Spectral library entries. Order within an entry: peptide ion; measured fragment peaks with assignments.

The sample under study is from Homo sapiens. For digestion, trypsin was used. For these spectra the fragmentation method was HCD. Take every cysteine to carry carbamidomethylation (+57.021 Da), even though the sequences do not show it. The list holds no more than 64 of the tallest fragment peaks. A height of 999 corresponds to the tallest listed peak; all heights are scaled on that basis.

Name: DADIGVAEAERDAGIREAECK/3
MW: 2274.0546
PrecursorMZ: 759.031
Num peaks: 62
101.072 25
104.054 24
110.072 41
120.081 34
129.103 225 y1-H2O
130.087 31 y1-NH3
134.994 28
136.076 134
141.067 37
147.113 125 y1
159.077 296 a2
160.043 42
176.021 35
178.054 344
187.072 296 b2
187.145 31
201.124 32
210.026 262
212.041 26
213.087 28
226.335 26
230.114 25
244.168 87
247.110 27
265.118 43
302.099 743 b3
307.144 168 y2
332.544 21
344.375 26
349.889 27
383.723 27
387.188 87 a4
415.183 34 b4
472.205 51 b5
517.262 239 y9 2+
568.931 24
658.660 138 y18 3+
659.341 51
697.005 120 y19 3+
720.414 41
720.683 40 y20 3+
721.023 99 y20 3+ 13C
744.785 24
752.874 23
753.032 32 p-H2O 3+
753.358 159 p-NH3 3+
753.677 24
803.373 49
812.232 27
817.381 49 y14 2+
852.904 191 y15 2+
866.900 104
902.437 105 y16 2+
921.939 49 y17-H2O 2+
930.770 43
930.951 999 y17 2+
984.962 107 b19 2+
987.497 172 y18 2+
1015.449 35
1045.006 217 y19 2+
1065.476 33
1242.561 34 b12
Posterior probability: 0.99

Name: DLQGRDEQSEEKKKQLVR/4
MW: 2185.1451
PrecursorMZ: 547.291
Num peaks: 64
101.071 164 immonium Q
102.055 70 immonium E
110.071 46
129.102 400
130.050 37
136.075 72
137.116 181
141.102 38
147.076 72
156.102 30
175.118 201 y1
181.138 29
183.112 77
201.091 25
201.122 999 a2
217.082 25 SE internal
229.117 131 b2
240.132 52
252.174 49
285.167 28
386.263 51 y6 2+
450.310 102 y7 2+
452.928 26
457.212 25 QGRD internal
468.272 48
485.764 25
486.008 42
486.263 36
497.245 42
504.312 27
505.825 63 y8-H2O 2+
514.832 66 y8 2+
515.329 117 y4
516.311 63
516.805 59
518.540 32
518.788 36
525.309 40
537.319 68
537.816 113
538.811 50
541.647 44
579.352 28 y9 2+
586.262 35
604.988 79
610.663 539 y15 3+
611.673 38
622.866 146 y10 2+
629.390 62
641.669 48
642.001 102
643.423 151 y5
647.346 154
647.675 314
649.810 25
653.348 614 y16 3+
658.319 40
691.383 24
694.373 80
771.522 85 y6
814.376 26 b7
850.415 27
875.505 27
1059.443 38
Posterior probability: 0.99

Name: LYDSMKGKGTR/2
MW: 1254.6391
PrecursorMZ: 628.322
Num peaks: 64
101.071 162
102.055 190
110.071 334
115.086 54
129.102 966
133.060 58
136.075 944 immonium Y
137.105 61
137.116 999
140.070 63
147.075 186
159.076 83 GT internal
168.064 66
175.117 234 y1
181.138 243
185.090 86
187.107 163
195.112 53
199.070 72
203.101 294
212.101 49
216.096 53
217.080 63
226.117 65
231.096 206
235.118 51
241.079 81
249.159 646 a2
251.100 67 YD-CO internal
268.169 276
272.122 66
277.152 206 b2
279.095 49 YD internal
323.701 83 y6 2+
333.185 211 y3
382.206 53
392.177 166 b3
393.138 81
432.738 453 y8 2+
479.208 63 b4
490.250 495 y9 2+
518.302 604 y5
522.990 58
526.800 63
534.253 55
547.284 50
570.780 65
571.781 809 y10 2+
579.787 84
598.318 51
604.806 50
610.792 55
616.304 71
618.802 58
619.321 331 p-H2O 2+
621.967 78
646.397 497 y6
647.392 75
762.386 196
777.428 197 y7
864.472 297 y8
865.458 64
979.494 739 y9
1142.546 73 y10
Posterior probability: 0.90